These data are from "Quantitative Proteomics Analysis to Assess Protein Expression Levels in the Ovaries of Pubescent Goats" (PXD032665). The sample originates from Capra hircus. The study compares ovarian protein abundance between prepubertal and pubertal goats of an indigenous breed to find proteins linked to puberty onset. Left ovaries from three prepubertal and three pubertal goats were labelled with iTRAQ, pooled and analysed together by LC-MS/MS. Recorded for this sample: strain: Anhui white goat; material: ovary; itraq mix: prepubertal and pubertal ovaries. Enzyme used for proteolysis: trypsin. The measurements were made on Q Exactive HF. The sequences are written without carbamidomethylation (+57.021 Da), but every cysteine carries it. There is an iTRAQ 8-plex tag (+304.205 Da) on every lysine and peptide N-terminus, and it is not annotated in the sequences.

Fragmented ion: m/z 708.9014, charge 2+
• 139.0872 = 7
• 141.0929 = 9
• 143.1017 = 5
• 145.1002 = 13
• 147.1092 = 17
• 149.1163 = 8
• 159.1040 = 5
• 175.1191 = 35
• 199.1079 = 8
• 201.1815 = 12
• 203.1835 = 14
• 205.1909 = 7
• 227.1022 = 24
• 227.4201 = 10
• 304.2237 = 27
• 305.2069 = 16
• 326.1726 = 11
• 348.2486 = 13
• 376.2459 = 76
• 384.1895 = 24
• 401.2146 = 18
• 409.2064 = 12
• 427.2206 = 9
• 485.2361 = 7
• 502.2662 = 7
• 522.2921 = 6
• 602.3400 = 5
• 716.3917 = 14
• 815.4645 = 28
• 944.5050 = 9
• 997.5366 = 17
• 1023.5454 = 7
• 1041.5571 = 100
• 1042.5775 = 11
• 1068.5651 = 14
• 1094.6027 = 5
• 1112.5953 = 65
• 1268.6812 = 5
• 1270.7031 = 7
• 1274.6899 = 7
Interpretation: APEVTLTPER (high, 99%)
PTMs: only the fixed ones
Matched intensity: 57%
Bond coverage: 7 of 9
Neutral mass: 1415.788 Da
Order not shown by the fragments: T5-L6, P8-E9
Matched peaks: y1 (175.1191), int. TP (199.1079), int. PE (227.1022), int. PEV (326.1726), a1 (348.2486), b1 (376.2459), y3-NH3 (384.1895), y3 (401.2146), int. PEVT (427.2206), y4-NH3 (485.2361), y4 (502.2662), b3 (602.3400), y6 (716.3917), y7 (815.4645), y8 (944.5050), y9-H2O (1023.5454), y9 (1041.5571)